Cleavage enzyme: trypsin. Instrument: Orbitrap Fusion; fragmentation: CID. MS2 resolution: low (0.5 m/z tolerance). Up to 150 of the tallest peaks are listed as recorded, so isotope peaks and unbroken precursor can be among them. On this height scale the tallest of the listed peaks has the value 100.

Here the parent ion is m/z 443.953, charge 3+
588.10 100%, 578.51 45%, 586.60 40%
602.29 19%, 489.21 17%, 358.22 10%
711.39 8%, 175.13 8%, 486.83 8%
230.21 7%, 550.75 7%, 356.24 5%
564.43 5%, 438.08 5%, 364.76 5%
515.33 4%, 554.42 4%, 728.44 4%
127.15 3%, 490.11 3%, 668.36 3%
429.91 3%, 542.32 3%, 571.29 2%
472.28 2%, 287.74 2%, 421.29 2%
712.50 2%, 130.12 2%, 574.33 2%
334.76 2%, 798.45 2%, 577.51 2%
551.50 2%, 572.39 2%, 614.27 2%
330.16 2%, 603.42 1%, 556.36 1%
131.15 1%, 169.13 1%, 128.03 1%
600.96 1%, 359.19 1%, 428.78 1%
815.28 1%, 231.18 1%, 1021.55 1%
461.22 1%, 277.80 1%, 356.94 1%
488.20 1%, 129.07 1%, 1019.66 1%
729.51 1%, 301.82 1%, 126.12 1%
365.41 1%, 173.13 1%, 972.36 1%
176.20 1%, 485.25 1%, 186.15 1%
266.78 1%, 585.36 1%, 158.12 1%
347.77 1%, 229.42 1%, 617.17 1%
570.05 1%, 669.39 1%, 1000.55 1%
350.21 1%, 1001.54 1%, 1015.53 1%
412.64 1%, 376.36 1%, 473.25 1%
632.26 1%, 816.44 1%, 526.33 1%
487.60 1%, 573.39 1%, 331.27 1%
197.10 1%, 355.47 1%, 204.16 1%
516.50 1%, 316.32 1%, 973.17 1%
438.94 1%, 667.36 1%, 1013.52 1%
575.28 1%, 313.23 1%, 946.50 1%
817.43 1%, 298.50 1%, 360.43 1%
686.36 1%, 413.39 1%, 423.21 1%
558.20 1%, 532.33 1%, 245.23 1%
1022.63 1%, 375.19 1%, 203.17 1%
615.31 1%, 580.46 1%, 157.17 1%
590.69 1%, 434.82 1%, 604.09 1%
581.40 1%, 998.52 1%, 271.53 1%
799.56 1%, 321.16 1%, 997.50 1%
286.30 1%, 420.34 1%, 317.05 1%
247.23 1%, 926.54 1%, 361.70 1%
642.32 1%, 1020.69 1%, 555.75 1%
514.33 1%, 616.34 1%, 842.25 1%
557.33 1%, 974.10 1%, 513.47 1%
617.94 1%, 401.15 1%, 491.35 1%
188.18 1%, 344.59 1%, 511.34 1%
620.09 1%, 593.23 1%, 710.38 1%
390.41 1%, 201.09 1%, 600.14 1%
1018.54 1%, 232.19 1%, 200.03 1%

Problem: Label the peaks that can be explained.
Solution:
175.13 y1
728.44 y4
364.76 y4²⁺
421.29 y5²⁺
486.83 y6²⁺
358.22 b1
489.21 b2
602.29 b3
578.51 b6²⁺
515.33 y2-NH3
711.39 y4-NH3
472.28 b2-NH3
438.08 prec-H2O³⁺
359.19 b1+i
473.25 b2-NH3+i
490.11 b2+i
516.50 y2-NH3+i
603.42 b3+i
712.50 y4-NH3+i
729.51 y4+i

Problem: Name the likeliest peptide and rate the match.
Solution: [TMT6plex]-QMIPVK[TMT6plex]R
ID confidence: almost certain